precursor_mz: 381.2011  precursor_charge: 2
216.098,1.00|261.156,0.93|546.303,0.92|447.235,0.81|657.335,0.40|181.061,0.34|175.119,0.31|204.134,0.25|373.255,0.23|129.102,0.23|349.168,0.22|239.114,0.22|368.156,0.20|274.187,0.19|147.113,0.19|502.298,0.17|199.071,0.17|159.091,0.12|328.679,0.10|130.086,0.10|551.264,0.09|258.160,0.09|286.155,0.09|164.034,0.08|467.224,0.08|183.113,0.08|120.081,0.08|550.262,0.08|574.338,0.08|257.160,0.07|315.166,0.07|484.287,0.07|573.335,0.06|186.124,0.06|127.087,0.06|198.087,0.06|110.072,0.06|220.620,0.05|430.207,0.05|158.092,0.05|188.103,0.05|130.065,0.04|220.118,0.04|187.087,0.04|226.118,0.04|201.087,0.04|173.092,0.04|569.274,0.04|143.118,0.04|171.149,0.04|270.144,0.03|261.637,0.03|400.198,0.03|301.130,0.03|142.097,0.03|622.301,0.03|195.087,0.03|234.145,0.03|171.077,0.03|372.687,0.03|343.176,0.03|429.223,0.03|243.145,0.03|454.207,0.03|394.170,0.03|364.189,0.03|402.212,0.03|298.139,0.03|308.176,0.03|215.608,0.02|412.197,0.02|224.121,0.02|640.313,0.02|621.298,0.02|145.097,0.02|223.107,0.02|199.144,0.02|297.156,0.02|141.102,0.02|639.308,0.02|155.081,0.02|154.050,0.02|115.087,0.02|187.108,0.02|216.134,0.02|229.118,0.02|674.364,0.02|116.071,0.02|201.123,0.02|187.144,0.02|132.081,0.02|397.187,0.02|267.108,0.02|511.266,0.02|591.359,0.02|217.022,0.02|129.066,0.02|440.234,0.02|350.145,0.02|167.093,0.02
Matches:
1. SQVWGGK (secure, 99%)
Modified residues: none
Theoretical neutral mass: 760.3868 Da
Share of listed intensity explained: 59%
Cleavages seen: 6 of 6
Protein: 2-isopropylmalate synthase (A0A0F7SIS5)
Protein's organism: Phaffia rhodozyma
Observed mass: 760.388 Da
Fragment assignments: {"y1-H2O": 129.102, "y1-NH3": 130.086, "y1": 147.113, "Imm-W": 159.091, "y2-H2O": 186.124, "y2-NH3": 187.108, "a2": 188.103, "b2-H2O": 198.087, "b2-NH3": 199.071, "y2": 204.134, "y4-NH3(2+)": 215.608, "b2": 216.098, "y4(2+)": 224.121, "y3-H2O": 243.145, "int(VW-CO)": 258.160, "y3": 261.156, "int(VW)": 286.155, "b3-H2O": 297.156, "b3-NH3": 298.139, "int(WGG)": 301.130, "b3": 315.166, "int(VWG)": 343.176, "prec-NH3(2+)": 372.687, "int(VWGG)": 400.198, "y4-H2O": 429.223, "y4-NH3": 430.207, "y4": 447.235, "y5": 546.303, "y6-NH3": 657.335, "y6": 674.364}

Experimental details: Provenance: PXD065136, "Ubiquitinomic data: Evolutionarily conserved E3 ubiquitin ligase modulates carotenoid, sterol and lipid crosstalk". Sample organism: Phaffia rhodozyma. Proteins were extracted from 12 h cultures in urea buffer, alkylated with iodoacetamide, digested with trypsin and desalted on C18. K-ε-GG peptides were enriched by antibody. Analysis used nanoLC C18 on a Q Exactive HF-X in positive mode, DDA top20 with HCD. Conditions of this sample: strain: CBS 6938; genotype: wild type; material: cells; time: 12 h culture; extract: K-ε-GG ubiquitin remnant peptide enrichment. The digest was prepared with trypsin. The spectra come from Q Exactive HF-X, and fragmentation was by HCD.